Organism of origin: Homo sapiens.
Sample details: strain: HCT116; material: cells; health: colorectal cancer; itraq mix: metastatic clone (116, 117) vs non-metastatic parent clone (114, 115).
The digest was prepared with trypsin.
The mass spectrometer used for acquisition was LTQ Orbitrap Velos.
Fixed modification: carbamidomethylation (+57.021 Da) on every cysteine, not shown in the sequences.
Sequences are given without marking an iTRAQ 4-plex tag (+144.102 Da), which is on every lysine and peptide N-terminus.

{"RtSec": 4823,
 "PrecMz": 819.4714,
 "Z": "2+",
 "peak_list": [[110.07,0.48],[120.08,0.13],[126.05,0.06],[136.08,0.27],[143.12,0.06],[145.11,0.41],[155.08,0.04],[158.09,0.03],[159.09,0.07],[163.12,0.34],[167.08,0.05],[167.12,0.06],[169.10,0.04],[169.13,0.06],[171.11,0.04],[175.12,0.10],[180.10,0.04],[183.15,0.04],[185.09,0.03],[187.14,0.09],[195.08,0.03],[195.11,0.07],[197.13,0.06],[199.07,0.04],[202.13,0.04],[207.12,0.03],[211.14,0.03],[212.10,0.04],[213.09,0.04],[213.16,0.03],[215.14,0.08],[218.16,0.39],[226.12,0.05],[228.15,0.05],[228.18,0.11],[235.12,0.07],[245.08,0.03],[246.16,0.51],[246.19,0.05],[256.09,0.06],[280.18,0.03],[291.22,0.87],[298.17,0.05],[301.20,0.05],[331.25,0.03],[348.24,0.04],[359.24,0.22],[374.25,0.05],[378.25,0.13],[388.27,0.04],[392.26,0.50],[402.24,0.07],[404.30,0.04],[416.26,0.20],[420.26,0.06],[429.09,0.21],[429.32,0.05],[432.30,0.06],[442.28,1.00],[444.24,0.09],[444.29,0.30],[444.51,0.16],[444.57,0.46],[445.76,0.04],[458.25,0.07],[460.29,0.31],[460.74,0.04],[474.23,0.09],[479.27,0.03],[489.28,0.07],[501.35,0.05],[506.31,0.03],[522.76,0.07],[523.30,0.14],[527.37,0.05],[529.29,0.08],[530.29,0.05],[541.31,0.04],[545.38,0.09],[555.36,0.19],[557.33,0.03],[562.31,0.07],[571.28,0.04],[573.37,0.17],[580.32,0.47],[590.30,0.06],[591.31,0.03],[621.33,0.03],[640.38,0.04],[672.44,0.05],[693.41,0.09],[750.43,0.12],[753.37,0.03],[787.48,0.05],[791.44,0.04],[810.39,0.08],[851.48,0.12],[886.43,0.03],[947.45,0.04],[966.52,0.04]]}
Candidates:
1. TLTIVDTGIGMTK, probability 50%
2. TLTLVDTGIGMTK, probability 50%
The I/L forms fit the peaks equally well.
Observed mass: 1636.928 Da
Fragment matches under the best match: 143.12 (internal GI-CO) | 171.11 (internal GI) | 187.14 (internal LT-CO) | 197.13 (internal LT-H2O) | 213.16 (internal IV) | 215.14 (internal LT) | 218.16 (a1+) | 246.16 (b1+) | 291.22 (y1+) | 331.25 (a2+) | 359.24 (b2+) | 374.25 (y2-H2O+) | 392.26 (y2+) | 432.30 (a3+) | 442.28 (b3-H2O+) | 460.29 (b3+) | 523.30 (y3+) | 545.38 (a4+) | 555.36 (b4-H2O+) | 562.31 (y4-H2O+) | 573.37 (b4+) | 580.32 (y4+) | 672.44 (b5+) | 693.41 (y5+) | 750.43 (y6+) | 851.48 (y7+)